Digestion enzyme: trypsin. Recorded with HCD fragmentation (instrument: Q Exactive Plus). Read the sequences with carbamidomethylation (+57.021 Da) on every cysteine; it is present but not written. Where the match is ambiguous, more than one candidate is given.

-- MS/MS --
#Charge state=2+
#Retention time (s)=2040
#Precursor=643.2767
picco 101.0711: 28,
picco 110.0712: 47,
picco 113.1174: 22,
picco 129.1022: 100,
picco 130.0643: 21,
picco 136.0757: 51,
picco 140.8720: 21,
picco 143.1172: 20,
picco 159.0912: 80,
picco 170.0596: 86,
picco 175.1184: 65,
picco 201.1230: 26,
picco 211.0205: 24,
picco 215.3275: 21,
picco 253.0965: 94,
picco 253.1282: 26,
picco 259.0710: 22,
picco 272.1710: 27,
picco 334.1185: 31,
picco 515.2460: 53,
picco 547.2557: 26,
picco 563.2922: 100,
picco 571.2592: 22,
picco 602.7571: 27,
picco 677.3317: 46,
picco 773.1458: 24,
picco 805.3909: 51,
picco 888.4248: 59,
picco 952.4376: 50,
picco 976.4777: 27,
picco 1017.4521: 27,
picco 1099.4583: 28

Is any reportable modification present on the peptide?
Yes, oxidation on M2 and oxidation on M3.

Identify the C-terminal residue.
Arginine, R.

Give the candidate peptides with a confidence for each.
WM(+15.99)M(+15.99)QNPQYR
Match confidence: secure

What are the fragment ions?
101.0711 = imm Q; 136.0757 = imm Y; 159.0912 = imm W; 175.1184 = y1; 334.1185 = b2; 563.2922 = y4; 677.3317 = y5; 805.3909 = y6; 888.4248 = y7-64; 952.4376 = y7; 1099.4583 = y8

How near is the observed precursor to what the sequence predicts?
We calculate m/z 643.2763, so the error is +0.7 ppm.

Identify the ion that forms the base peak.
The peak at m/z 563.2922 comes from y4, that is, the last 4 residues (PQYR), charge 1+.